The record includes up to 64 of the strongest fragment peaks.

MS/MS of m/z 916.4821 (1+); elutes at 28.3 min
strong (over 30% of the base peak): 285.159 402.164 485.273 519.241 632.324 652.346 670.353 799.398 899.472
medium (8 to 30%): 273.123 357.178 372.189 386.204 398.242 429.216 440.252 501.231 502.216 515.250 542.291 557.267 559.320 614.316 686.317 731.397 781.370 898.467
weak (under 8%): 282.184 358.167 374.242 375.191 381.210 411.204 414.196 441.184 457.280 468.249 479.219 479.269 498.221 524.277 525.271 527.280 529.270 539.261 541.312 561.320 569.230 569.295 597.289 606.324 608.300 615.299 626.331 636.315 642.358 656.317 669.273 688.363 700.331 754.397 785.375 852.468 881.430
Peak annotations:
- y(3) +QEV, 375.191
- y(5) +SG, 519.241
- y(6) +I, 632.324
- y(7) +V, 731.397
- b(3) +GQV, 285.159
- b(4) +I, 398.242
- b(5) +S, 485.273
- b(6) +G, 542.291
- b(7) +Q, 670.353
- b(8) +E, 799.398
- y(3)-H2O, 357.178
- y(4)-H2O, 414.196
- y(5)-H2O, 501.231
- y(5)-NH3, 502.216
- y(6)-H2O, 614.316
- y(6)-NH3, 615.299
- b(4)-NH3, 381.210
- b(5)-NH3, 468.249
- b(6)-H2O, 524.277
- b(6)-NH3, 525.271
- b(7)-H2O, 652.346
- a(5), 457.280
- a(7), 642.358
- prec-H2O, 898.467
- int SGQ, 273.123
- int ISGQ, 386.204
- int SGQE, 402.164
Call: GQVISGQEV (99%)
Monoisotopic mass: 915.4662 Da | Explained intensity: 69% | Bond coverage: 7 of 8 | Source protein: Peptidyl-prolyl cis-trans isomerase G (PPIG, Q13427) | Protein positions: 142-150

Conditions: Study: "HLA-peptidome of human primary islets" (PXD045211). In terms of species, the sample is from Homo sapiens. Conditions of this sample: material: pancreatic islets; clinical group: non-diabetic donor; treatment: none (untreated); extract: HLA class I-bound peptides (W6/32 immunoprecipitation). No protease was used to prepare these peptides. Mass spectrometer: timsTOF SCP.